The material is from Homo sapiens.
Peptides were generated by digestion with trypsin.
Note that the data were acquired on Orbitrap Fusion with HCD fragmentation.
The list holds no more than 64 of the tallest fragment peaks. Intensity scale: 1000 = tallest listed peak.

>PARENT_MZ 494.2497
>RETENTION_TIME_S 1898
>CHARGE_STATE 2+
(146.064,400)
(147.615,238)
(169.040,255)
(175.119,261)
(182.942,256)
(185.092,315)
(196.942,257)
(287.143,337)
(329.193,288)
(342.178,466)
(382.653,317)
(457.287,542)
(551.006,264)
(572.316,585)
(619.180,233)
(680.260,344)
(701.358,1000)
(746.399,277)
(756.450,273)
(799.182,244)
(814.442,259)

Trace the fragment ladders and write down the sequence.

The precursor at m/z 494.2497 with charge 2+ has a neutral mass of 986.485 Da.

With water plus a proton (19.018) as the starting point, the y ladder from the C-terminus reads:
y1 175.119: +156.101 = R
y3 329.193: +154.074 = a mass that would fit G + P
y4 457.287: +128.094 = K
y5 572.316: +115.029 = D
y6 701.358: +129.042 = E
y7 814.442: +113.084 = L/I
How far from the last y ion to MH+? 173.05 = M with the terminal +42.01

These singly charged ions give only part of the sequence: [+42.0106]-MLEDK(154.074 Da)R. L stands for leucine or isoleucine, which have the same mass.

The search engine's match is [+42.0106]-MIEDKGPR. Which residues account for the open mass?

The gap of 154.074 is GP, calculated 154.074.
The whole peptide comes to 986.486 Da, against 986.485 measured.

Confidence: 0.99
Ions assigned:
* 175.12 = y(1)
* 329.19 = y(3)
* 457.29 = y(4)
* 572.32 = y(5)
* 701.36 = y(6)
* 814.44 = y(7)
* 287.14 = b(2)
* 342.18 = y(6)-H2O²⁺
* 146.06 = a(1)